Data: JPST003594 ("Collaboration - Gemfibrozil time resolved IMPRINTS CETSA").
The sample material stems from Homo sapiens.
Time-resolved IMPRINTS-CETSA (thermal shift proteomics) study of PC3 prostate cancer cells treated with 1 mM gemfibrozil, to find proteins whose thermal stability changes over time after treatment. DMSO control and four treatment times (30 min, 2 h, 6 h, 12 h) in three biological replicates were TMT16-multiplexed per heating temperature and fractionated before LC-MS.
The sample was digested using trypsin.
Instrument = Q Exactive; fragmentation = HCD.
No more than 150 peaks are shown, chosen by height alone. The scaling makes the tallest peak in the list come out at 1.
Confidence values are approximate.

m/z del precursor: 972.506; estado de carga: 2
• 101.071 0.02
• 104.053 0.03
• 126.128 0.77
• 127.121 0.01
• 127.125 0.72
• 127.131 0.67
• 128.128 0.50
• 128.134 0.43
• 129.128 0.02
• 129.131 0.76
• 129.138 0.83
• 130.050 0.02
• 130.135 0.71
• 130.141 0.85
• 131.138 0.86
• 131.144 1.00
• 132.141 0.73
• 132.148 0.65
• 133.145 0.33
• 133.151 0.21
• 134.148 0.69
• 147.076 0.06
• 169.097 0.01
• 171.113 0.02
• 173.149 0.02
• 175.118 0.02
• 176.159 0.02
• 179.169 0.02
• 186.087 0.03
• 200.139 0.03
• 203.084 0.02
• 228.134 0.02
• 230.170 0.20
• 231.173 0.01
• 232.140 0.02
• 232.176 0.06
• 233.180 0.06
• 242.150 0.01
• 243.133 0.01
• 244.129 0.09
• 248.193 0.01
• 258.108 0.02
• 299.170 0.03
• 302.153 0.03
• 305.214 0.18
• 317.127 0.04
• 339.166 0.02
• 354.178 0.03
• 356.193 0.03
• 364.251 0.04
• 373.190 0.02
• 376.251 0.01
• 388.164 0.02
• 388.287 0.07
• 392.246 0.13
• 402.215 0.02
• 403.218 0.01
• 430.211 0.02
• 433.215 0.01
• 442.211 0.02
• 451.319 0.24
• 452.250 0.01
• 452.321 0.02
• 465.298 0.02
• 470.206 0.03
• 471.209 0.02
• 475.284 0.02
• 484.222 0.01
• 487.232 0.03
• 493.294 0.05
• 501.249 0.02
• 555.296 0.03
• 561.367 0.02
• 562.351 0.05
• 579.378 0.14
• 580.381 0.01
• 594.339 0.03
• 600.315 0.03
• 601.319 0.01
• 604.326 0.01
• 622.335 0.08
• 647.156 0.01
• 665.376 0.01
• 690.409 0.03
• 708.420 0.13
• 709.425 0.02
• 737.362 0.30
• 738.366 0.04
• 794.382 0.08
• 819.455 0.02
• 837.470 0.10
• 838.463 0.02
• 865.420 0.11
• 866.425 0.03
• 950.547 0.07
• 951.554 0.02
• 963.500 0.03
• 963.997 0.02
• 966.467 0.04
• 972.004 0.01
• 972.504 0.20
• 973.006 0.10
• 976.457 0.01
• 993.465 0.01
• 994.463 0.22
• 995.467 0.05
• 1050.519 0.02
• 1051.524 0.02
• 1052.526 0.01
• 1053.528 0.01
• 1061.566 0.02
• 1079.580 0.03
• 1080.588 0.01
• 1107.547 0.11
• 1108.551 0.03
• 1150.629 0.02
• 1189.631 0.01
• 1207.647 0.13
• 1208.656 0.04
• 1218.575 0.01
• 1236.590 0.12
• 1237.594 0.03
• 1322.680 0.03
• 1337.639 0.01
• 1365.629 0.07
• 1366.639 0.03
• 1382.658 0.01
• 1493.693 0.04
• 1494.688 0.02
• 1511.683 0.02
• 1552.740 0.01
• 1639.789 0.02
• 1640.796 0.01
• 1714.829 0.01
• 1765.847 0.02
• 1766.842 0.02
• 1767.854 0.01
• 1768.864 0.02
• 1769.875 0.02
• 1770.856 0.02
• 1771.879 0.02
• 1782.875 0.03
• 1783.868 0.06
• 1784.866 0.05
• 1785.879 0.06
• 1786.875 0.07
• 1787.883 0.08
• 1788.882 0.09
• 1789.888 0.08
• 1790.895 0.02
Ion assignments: 451.319 y(1) | 579.378 y(2) | 708.420 y(3) | 837.470 y(4) | 950.547 y(5) | 1079.580 y(6) | 1150.629 y(7) | 1207.647 y(8) | 604.326 y(8)++ | 1322.680 y(9) | 392.246 b(1) | 493.294 b(2) | 622.335 b(3) | 737.362 b(4) | 794.382 b(5) | 865.420 b(6) | 994.463 b(7) | 1107.547 b(8) | 1236.590 b(9) | 1365.629 b(10) | 1493.693 b(11) | 561.367 y(2)-H2O | 562.351 y(2)-NH3 | 690.409 y(3)-H2O | 819.455 y(4)-H2O | 1189.631 y(8)-H2O | 475.284 b(2)-H2O | 976.457 b(7)-H2O | 1218.575 b(9)-H2O | 364.251 a(1) | 465.298 a(2) | 594.339 a(3) | 966.467 a(7) | 1337.639 a(10) | 963.500 prec-H2O++ | 972.504 prec++ | 243.133 int. EL | 258.108 int. EQ | 101.071 imm. Q | 305.214 cleaved tag | 126.128 tag reporter | 127.121 tag reporter | 127.125 tag reporter | 127.131 tag reporter | 128.128 tag reporter | 128.134 tag reporter | 129.128 tag reporter | 129.131 tag reporter | 129.138 tag reporter | 130.135 tag reporter | 130.141 tag reporter | 131.138 tag reporter | 131.144 tag reporter | 132.141 tag reporter | 132.148 tag reporter | 133.145 tag reporter | 133.151 tag reporter | 134.148 tag reporter | 452.321 y(1) isotope | 580.381 y(2) isotope | 709.425 y(3) isotope | 738.366 b(4) isotope | 866.425 b(6) isotope | 951.554 y(5) isotope | 963.997 prec-H2O++ isotope | 973.006 prec++ isotope | 995.467 b(7) isotope | 1080.588 y(6) isotope | 1108.551 b(8) isotope | 1208.656 y(8) isotope | 1237.594 b(9) isotope | 1366.639 b(10) isotope | 1494.688 b(11) isotope
Match: [TMTpro]-STEDGAELEEQK[TMTpro]
Probability: 0.99
Other contenders: none
Chemical formula: C69[13C]14H136N16[15N]4O32
Share of listed intensity explained: 86%
Cleavages seen: 11 of 11
Protein: Protein AHNAK2 (AHNAK2, Q8IVF2)
Residues: 5714-5725
Protein's organism: Homo sapiens
Observed mass: 1942.997 Da
Residues whose order the peaks leave open: none